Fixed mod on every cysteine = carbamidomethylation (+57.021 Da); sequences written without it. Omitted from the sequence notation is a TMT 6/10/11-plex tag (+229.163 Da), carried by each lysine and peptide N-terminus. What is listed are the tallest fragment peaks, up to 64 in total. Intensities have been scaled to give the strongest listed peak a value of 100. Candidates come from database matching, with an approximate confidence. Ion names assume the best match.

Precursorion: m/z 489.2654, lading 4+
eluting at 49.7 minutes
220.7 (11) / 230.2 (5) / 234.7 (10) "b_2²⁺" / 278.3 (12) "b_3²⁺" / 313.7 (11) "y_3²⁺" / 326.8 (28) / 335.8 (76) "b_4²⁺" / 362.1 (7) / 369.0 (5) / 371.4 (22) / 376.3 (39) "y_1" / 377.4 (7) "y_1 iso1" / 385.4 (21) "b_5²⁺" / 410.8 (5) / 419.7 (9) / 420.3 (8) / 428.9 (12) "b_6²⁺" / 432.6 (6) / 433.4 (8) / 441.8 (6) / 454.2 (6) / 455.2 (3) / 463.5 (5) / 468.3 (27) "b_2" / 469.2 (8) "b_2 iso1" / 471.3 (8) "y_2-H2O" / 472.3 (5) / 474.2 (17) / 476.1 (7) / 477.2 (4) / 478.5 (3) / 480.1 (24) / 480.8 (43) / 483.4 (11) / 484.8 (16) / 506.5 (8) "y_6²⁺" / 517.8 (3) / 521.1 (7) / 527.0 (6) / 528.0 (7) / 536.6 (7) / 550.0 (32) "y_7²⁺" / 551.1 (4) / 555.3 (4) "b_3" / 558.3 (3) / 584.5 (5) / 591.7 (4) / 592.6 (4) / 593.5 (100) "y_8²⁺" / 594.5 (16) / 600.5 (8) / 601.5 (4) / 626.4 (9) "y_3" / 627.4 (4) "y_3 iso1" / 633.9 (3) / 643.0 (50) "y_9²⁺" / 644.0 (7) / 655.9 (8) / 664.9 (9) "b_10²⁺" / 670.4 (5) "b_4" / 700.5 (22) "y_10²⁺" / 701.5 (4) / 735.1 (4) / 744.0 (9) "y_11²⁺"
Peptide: THSDVSSEQQHLK [very high]
Chemical formula: C77[13C]8H138N22[15N]2O28
Calculated mass: 1953.0321 Da
Error: +0.2 ppm
Share of listed intensity explained: 57%
Bonds covered: 8 of 12
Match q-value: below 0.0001
Measured neutral mass: 1953.032 Da
Residues the ladder does not order: T1-H2, E8-Q10, H11-L12

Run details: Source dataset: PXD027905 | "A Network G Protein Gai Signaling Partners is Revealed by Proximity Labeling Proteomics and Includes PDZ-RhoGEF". Taxon: Homo sapiens. Protease used: trypsin. Acquisition details: instrument Orbitrap Fusion, fragmentation CID. Fragment tolerance: 0.5 m/z.